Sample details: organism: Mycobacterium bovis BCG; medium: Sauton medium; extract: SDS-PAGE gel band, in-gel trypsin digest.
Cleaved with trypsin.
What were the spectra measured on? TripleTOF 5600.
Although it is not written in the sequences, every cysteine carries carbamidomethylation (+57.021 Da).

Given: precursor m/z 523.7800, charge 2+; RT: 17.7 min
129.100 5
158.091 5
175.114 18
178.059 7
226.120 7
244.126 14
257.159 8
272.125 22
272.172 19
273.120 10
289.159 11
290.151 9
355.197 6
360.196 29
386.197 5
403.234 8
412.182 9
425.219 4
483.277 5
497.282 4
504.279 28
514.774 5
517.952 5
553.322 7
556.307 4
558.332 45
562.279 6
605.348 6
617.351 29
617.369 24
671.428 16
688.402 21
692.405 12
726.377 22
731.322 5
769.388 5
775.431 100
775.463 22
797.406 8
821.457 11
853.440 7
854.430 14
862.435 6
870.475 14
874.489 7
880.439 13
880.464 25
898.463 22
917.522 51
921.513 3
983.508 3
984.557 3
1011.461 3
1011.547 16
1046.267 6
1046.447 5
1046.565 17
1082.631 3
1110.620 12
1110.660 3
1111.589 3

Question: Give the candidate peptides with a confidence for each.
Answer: DGVSAITLDR
Reliability: 90%

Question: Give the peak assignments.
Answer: y1-NH3 at 158.091 | a3 at 244.126 | b3 at 272.125 | y2-NH3 at 273.120 | y2 at 290.151 | y3-NH3 at 386.197 | y3 at 403.234 | b5-H2O at 412.182 | y4 at 504.279 | p-H2O++ at 514.774 | y5 at 617.369 | y6 at 688.402 | y7 at 775.431 | b9-H2O at 854.430 | y8 at 874.489

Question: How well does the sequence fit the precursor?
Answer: Taking 523.7775 as the calculated m/z, the error equals +4.8 ppm.

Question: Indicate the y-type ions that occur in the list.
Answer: y2, y3, y4, y5, y6, y7 and y8.

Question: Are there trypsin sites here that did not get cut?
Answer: Zero.

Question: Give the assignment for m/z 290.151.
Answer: m/z 290.151 is labelled y2, which refers to the last 2 residues (DR), charge 1+.